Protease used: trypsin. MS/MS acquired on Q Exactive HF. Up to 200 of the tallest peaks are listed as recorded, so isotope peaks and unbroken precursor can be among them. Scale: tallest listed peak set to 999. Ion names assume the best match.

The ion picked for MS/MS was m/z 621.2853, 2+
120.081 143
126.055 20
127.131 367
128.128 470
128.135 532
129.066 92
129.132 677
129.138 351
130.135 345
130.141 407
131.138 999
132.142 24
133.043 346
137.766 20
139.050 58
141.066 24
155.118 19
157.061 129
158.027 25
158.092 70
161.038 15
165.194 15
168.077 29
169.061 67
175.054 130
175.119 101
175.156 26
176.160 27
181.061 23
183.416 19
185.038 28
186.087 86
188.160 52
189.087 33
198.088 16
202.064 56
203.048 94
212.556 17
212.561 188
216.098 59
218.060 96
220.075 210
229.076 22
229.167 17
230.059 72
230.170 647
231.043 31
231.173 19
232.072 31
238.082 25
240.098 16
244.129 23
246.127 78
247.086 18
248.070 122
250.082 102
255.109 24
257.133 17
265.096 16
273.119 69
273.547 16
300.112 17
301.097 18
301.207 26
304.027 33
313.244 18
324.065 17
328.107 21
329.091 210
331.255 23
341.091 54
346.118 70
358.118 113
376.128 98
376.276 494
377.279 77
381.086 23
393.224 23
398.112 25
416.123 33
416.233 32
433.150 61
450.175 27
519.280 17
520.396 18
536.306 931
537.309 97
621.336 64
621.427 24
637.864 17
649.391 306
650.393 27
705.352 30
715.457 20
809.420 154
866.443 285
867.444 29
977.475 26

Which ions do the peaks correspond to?
y(1) 376.28
y(2) 536.31
y(3) 649.39
y(4) 809.42
y(5) 866.44
b(2) 248.07
b(3) 376.13
b(4) 433.15
y(2)-NH3 519.28
y(6)-NH3 977.48
b(2)-H2O 230.06
b(3)-H2O 358.12
b(4)-NH3 416.12
a(1) 133.04
a(2) 220.08
int. QG-CO 158.09
int. QG 186.09
int. SQ-H2O 198.09
int. SQ 216.10
int. GC(cam) 218.06
int. SQG-H2O 255.11
int. SQG 273.12
int. QGC(cam) 346.12
tag ion 230.17
tag reporter 127.13
tag reporter 128.13
tag reporter 128.14
tag reporter 129.13
tag reporter 129.14
tag reporter 130.14
tag reporter 130.14
tag reporter 131.14
tag reporter M+1 132.14
tag ion M+1 231.17
y(1) M+1 377.28
y(2) M+1 537.31
y(3) M+1 650.39
y(5) M+1 867.44

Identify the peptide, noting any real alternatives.
C(cam)SQGC(cam)IC(cam)K(tmt)
Estimated probability: 0.99

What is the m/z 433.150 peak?
Peak at m/z 433.150, assigned b(4): the first 4 residues (CSQG), charge 1+.

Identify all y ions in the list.
y1, y2, y3, y4 and y5.